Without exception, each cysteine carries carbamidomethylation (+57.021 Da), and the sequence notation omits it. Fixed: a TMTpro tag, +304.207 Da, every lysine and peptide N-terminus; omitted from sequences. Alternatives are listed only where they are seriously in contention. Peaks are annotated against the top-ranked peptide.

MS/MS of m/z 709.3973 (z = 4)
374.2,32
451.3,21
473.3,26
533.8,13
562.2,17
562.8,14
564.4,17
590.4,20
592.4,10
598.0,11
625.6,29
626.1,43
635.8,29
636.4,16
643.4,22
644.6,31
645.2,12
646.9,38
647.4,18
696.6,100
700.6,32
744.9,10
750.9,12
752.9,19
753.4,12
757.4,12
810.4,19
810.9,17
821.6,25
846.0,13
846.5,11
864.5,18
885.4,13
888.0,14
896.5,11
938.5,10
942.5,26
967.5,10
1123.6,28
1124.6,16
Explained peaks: 696.6 (b10²⁺); 646.9 (b9²⁺); 374.2 (y3); 473.3 (y4); 942.5 (y9); 643.4 (y6); 590.4 (b8²⁺); 752.9 (b11²⁺); 810.9 (b12²⁺); 885.4 (y8 or y17²⁺); 846.0 (b13²⁺); 533.8 (b7²⁺); 757.4 (y7); 896.5 (b14²⁺); 967.5 (b6); 592.4 (b3-H2O)
Proposed sequence: HAPLDEVLLVLDATTGQNGLVQAR
Confidence in the match: 0.99
Precursor mass error: -0.8 ppm
Share of listed intensity explained: 45%
Cleavages seen: 14 of 23
Protein: Signal recognition particle receptor FtsY (ftsY, A0A291QGP8)
Precursor neutral mass: 2833.560 Da

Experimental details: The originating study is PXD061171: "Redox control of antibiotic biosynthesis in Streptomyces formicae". Sample from Streptomyces formicae. Experimental condition: material: whole-cell biomass; medium: SFM agar; time: 5 days growth. enzyme=trypsin. Instrument and fragmentation method: Orbitrap Eclipse, CID. The fragment scans are low resolution (about ±0.5 m/z).